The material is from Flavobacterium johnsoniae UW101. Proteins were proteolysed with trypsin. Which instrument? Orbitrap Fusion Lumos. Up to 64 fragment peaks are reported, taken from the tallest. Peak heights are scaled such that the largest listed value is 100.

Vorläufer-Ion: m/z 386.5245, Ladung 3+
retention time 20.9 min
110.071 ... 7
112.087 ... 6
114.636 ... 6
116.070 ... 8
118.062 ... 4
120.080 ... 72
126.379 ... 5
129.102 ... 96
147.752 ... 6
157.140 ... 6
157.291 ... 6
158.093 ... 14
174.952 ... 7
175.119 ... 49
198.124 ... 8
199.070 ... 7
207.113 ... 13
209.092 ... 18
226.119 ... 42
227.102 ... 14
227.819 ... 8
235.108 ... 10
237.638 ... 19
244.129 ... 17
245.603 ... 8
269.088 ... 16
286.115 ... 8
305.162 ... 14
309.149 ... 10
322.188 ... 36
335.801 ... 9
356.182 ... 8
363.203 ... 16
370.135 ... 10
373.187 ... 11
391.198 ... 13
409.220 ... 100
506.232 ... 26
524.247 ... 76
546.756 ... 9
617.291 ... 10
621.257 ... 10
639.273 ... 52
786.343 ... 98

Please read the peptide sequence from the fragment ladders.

Precursor at m/z 386.5245 and 3+, hence neutral mass 1156.552 Da.

y ladder from the C-terminus, baseline water + proton = 19.018:
y1 175.119: +156.101 = R
y2 322.188: +147.069 = F
y3 409.220: +87.032 = S
y4 524.247: +115.027 = D
y5 639.273: +115.026 = D
y6 786.343: +147.070 = F
Step from the last y ion to MH+: 371.22 = an unassigned stretch

Putting the steps together: (371.22 Da)FDDSFR. This is not a full sequence.

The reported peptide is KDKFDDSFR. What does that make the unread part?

371.22: KDK, 371.217 by calculation
Peptide mass: 1156.551 Da (calculated).

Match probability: 0.99
Identified fragments:
m/z 409.220: y3
m/z 786.343: y6
m/z 524.247: y4
m/z 120.080: imm. F
m/z 639.273: y5
m/z 175.119: y1
m/z 226.119: b2-H2O
m/z 322.188: y2
m/z 506.232: y4-H2O
m/z 244.129: b2
m/z 158.093: y1-NH3
m/z 227.102: b2-NH3
m/z 305.162: y2-NH3
m/z 207.113: int. SF-CO
m/z 391.198: int. DKF
m/z 621.257: y5-H2O
m/z 309.149: b5-NH3^2
m/z 235.108: int. SF
m/z 617.291: b5-NH3
m/z 112.087: imm. R-NH3